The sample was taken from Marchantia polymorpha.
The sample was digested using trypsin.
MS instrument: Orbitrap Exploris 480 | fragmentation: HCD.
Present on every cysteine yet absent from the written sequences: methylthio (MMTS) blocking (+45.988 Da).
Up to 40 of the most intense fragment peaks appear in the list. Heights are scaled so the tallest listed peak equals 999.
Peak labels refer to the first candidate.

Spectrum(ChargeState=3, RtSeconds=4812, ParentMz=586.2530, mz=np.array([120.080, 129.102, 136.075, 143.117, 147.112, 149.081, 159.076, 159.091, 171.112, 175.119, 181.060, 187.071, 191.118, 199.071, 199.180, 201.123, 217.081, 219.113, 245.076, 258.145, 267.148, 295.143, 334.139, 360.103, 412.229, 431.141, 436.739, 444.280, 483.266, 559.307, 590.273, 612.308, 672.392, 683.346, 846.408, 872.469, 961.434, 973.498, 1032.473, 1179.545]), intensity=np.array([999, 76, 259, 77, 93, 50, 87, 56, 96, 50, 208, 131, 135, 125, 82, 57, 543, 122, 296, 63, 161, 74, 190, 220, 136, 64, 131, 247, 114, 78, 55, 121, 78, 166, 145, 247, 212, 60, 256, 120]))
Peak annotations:
- F immonium, 120.080
- y1-H2O, 129.102
- Y immonium, 136.075
- y1, 147.112
- int DA-CO, 159.076
- int DA, 187.071
- int AF-CO, 191.118
- a2, 217.081
- int AF, 219.113
- b2, 245.076
- y2-NH3, 258.145
- int FF-CO, 267.148
- int FF, 295.143
- int DAF, 334.139
- b3, 360.103
- y3, 412.229
- b4, 431.141
- y4, 483.266
- y10²⁺, 590.273
- y5, 612.308
- y6, 683.346
- y7, 846.408
- y8, 961.434
- y9, 1032.473
- y10, 1179.545
Candidate sequences: {"DEDAFFADYAEAHQK": 0.99}
Elemental formula: C78H105N19O28
Calculated mass: 1755.7376 Da
Mass error: -0.3 ppm
Intensity explained: 75%
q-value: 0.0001